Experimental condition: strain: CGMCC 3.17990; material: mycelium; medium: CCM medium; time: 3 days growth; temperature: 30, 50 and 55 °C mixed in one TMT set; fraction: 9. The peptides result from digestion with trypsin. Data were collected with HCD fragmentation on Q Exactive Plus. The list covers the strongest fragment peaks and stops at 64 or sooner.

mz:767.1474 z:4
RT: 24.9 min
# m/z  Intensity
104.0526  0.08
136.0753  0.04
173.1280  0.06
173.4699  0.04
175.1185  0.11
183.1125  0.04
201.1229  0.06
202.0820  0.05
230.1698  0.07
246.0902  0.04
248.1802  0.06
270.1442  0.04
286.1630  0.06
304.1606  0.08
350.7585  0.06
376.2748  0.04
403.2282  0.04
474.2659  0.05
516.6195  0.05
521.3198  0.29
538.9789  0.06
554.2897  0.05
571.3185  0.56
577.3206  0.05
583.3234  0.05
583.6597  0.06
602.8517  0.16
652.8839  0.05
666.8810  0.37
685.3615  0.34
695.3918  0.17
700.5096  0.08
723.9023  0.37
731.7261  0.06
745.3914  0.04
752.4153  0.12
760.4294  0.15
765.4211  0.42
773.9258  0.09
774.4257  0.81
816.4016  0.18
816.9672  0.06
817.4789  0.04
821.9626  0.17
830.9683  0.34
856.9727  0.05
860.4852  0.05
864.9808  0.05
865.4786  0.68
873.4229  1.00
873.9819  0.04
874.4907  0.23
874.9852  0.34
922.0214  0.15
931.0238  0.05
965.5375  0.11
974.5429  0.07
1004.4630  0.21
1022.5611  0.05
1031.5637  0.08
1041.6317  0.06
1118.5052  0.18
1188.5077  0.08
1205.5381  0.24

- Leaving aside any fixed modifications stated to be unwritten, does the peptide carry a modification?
  Yes, record a TMT 6/10/11-plex tag on the N-terminus and a TMT 6/10/11-plex tag on K2.

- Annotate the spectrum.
  * 104.0526 = M immonium
* 136.0753 = Y immonium
* 173.1280 = internal-IS-CO
* 175.1185 = y(1)
* 183.1125 = internal-IS-H2O
* 201.1229 = internal-IS
* 202.0820 = internal-SN
* 230.1698 = cleaved tag
* 246.0902 = internal-NM
* 286.1630 = y(5)^2+
* 304.1606 = y(2)
* 350.7585 = b(2)^2+
* 403.2282 = y(3)
* 474.2659 = y(4)
* 521.3198 = b(5)^2+
* 554.2897 = y(5)-NH3
* 571.3185 = y(5)
* 602.8517 = b(6)^2+
* 666.8810 = b(7)^2+
* 685.3615 = y(6)
* 695.3918 = b(8)^2+
* 700.5096 = b(2)
* 723.9023 = b(9)^2+
* 765.4211 = b(10)-H2O^2+
* 774.4257 = b(10)^2+
* 816.4016 = y(7)
* 821.9626 = b(11)-H2O^2+
* 830.9683 = b(11)^2+
* 865.4786 = b(12)-H2O^2+
* 873.4229 = y(8)
* 874.4907 = b(12)^2+
* 874.9852 = b(12)^2+ isotope
* 922.0214 = b(13)-H2O^2+
* 931.0238 = b(13)^2+
* 965.5375 = b(14)-H2O^2+
* 974.5429 = b(14)^2+
* 1004.4630 = y(9)
* 1022.5611 = b(15)-H2O^2+
* 1031.5637 = b(15)^2+
* 1041.6317 = b(5)
* 1118.5052 = y(10)
* 1188.5077 = y(11)-NH3
* 1205.5381 = y(11)

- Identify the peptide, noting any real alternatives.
  (+229.16)-LK(+229.16)PEDYQGGTISISNMGMNPAVER
Estimated probability: 0.99

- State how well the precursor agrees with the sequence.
  Theoretical m/z 767.1505; mass error -4.0 ppm.

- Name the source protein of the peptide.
  Dihydrolipoyllysine-residue acetyltransferase component of pyruvate dehydrogenase complex, mitochondrial (CTHT_0032020, G0S4X6, Chaetomium thermophilum), residues 361 to 384.